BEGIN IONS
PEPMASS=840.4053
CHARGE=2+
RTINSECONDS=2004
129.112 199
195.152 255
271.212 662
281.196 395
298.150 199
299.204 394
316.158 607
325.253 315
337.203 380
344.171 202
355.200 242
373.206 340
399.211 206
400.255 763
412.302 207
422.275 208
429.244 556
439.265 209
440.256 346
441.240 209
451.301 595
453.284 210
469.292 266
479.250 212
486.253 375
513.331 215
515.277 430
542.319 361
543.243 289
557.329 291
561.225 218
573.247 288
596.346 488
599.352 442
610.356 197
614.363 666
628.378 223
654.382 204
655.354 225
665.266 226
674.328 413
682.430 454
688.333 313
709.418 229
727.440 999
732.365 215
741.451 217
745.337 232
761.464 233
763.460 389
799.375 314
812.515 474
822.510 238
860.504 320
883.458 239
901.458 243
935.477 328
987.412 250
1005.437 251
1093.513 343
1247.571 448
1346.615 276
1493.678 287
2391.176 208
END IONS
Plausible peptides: {"EDTVKDCVDIEVFPA": "probable"}
Mods: none
Calculated monoisotopic mass: 1678.7760 Da
Mass error: +11.9 ppm
Intensity explained: 9%
Source protein: Leucine-rich repeat flightless-interacting protein 1 (LRRFIP1, Q32MZ4)
Protein positions: 328-342
Organism: Homo sapiens
Ion assignments:
- 688.333: b6
- 987.412: b9-H2O
- 1005.437: b9
- 1247.571: b11
- 1346.615: b12
- 1493.678: b13

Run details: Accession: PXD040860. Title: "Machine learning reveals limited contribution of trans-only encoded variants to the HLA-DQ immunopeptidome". Sample origin: Homo sapiens. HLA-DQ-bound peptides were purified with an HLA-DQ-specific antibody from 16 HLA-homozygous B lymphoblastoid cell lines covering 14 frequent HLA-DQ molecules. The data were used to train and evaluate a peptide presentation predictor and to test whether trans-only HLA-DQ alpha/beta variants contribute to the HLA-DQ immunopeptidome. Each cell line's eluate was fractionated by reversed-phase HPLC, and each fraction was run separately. Was there a digestion step? No, the peptides were measured without protease treatment. Acquisition instrument: TripleTOF 5600.